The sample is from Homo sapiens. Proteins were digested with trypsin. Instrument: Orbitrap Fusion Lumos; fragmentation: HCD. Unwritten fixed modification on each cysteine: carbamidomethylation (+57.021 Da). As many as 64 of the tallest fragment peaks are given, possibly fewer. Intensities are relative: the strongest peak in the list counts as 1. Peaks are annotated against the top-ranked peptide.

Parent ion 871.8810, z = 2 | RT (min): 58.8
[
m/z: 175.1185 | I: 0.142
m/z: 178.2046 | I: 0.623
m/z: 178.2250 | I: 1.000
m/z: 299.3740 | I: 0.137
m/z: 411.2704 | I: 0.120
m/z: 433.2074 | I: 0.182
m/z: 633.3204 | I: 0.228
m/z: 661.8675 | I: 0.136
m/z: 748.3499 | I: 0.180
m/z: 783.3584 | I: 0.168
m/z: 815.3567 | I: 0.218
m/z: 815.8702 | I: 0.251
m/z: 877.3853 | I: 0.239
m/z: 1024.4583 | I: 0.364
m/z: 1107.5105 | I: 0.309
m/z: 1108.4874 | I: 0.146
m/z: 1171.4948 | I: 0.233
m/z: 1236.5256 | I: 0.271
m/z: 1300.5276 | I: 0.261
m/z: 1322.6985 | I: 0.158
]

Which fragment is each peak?
ion	m/z
y1	175.1185
y3	433.2074
y5	633.3204
y6	748.3499
y12-CH4SO^2+	783.3584
y12^2+	815.3567
y7	877.3853
y8	1024.4583
y9	1171.4948
y10	1300.5276

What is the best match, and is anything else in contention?
(ac)-ASK(gg)EM(ox)FEDTVEER, probability 0.99

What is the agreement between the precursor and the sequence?
m/z calculated: 871.8805. Resulting error: +0.5 ppm.

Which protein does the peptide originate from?
Histone-binding protein RBBP7 (RBBP7, Q16576), residues 2 to 14.

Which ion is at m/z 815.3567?
Identity of m/z 815.3567: y12^2+ - the last 12 residues (SKEMFEDTVEER), charge 2+.

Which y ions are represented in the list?
y1, y3, y5, y6, y7, y8, y9, y10 and y12.